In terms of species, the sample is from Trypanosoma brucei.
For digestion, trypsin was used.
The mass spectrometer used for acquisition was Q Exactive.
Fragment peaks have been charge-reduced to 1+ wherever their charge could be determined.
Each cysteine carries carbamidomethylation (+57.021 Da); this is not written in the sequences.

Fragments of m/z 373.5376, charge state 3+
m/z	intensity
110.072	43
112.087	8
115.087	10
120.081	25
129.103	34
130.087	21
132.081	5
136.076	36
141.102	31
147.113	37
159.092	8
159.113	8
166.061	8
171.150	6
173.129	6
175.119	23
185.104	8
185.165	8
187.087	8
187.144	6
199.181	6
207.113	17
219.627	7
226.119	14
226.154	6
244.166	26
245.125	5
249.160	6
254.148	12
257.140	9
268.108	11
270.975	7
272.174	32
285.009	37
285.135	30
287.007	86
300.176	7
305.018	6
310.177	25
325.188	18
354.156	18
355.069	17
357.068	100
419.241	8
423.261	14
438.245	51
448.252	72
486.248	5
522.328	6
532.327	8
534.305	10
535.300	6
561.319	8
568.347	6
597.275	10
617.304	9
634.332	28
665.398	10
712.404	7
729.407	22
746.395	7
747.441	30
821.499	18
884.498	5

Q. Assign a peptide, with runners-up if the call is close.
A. SFHPQVLYK, 0.99

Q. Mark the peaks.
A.
H immonium	110.072
F immonium	120.081
y1-18	129.103
y1-17	130.087
Y immonium	136.076
y1	147.113
a2	207.113
y2	310.177
int. PQV	325.188
b3-18	354.156
y3	423.261
y4	522.328
b5	597.275
y6	747.441
y7	884.498

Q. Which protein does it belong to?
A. Uncharacterized protein (Tb07.26A24.90, Q57XA7), residues 159 to 167.

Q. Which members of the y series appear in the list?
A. y1, y2, y3, y4, y6 and y7.

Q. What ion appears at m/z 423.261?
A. Peak at m/z 423.261, assigned y3: the last 3 residues (LYK), charge 1+.

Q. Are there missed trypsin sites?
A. No, none.